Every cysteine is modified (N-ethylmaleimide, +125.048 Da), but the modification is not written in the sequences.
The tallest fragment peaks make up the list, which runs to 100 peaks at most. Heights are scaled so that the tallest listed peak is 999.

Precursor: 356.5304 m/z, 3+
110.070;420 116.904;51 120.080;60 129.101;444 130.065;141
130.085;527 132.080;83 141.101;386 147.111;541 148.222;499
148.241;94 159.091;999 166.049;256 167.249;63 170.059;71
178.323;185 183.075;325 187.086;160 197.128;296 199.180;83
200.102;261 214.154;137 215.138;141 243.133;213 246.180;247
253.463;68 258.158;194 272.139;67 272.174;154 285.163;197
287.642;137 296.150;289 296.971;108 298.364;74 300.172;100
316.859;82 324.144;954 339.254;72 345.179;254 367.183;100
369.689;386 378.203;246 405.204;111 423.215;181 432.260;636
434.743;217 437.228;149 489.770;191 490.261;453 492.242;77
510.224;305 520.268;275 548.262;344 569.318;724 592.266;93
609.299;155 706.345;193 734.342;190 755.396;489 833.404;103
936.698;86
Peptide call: AQLWHWVK
Reliability: very strong, 99%
PTMs: none
Elemental formula: C53H74N14O10
Calculated monoisotopic mass: 1066.5712 Da
Precursor error: -1.7 ppm
Explained intensity: 61%
Cleavages seen: 6 of 7
Precursor neutral mass: 1066.569 Da
Assigned peaks: immonium W at 159.09; internal-WH at 324.14; y4 at 569.32; y3 at 432.26; y1 at 147.11; y1-NH3 at 130.09; y5 at 755.40; y7-NH3^2 at 490.26; y1-H2O at 129.10; immonium H at 110.07; y5-NH3^2 at 369.69; b2-NH3 at 183.08; internal-WHW at 510.22; internal-WH-CO at 296.15; b2 at 200.10; y2 at 246.18; y5^2 at 378.20; y6^2 at 434.74; y4^2 at 285.16; internal-HWV at 423.22; internal-LW-CO at 272.17; internal-LWH at 437.23; internal-LW at 300.17

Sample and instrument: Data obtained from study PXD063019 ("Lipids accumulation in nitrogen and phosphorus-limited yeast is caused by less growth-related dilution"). Species in the dataset: Yarrowia lipolytica and Rhodotorula toruloides. Conditions of this sample: strain: IFO0880; material: cells; method: label-free data-dependent acquisition, Orbitrap Fusion Lumos. The digesting enzyme was trypsin. Fragmentation by HCD.